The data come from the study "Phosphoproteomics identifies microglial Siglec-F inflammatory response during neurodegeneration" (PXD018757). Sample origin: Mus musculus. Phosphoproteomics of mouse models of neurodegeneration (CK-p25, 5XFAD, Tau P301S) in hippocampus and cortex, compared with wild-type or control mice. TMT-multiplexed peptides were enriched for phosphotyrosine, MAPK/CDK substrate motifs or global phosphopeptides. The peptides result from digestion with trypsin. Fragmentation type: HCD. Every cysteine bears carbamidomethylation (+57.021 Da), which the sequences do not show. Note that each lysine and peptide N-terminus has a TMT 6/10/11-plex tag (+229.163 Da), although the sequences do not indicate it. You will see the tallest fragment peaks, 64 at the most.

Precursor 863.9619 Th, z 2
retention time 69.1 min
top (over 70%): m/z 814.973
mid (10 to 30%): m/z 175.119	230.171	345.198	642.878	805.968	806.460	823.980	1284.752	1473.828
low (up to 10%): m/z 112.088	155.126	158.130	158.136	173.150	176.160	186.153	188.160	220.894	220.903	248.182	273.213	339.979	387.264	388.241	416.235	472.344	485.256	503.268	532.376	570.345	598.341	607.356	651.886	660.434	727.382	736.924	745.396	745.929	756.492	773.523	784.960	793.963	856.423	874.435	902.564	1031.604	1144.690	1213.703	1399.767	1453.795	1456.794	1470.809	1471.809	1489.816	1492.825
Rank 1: DAS[+79.9663]LEELQKR
P(correct): 99%
Calculated mass: 1725.9068 Da
Mass error: +1.4 ppm
Observed mass: 1725.909 Da
Residues whose order the peaks leave open: none
Fragment matches: {"175.119": "y(1)", "532.376": "y(2)", "660.434": "y(3)", "773.523": "y(4)", "902.564": "y(5)", "1031.604": "y(6)", "1144.690": "y(7)", "345.198": "b(1)", "416.235": "b(2)", "756.492": "y(4)-17", "1213.703": "y(8)-98", "607.356": "y(8)-98^2+", "1284.752": "y(9)-98", "642.878": "y(9)-98^2+", "485.256": "b(3)-98", "598.341": "b(4)-98", "727.382": "b(5)-98", "856.423": "b(6)-98", "388.241": "a(2)", "814.973": "parent-98^2+", "112.088": "imm R-17", "230.171": "whole tag"}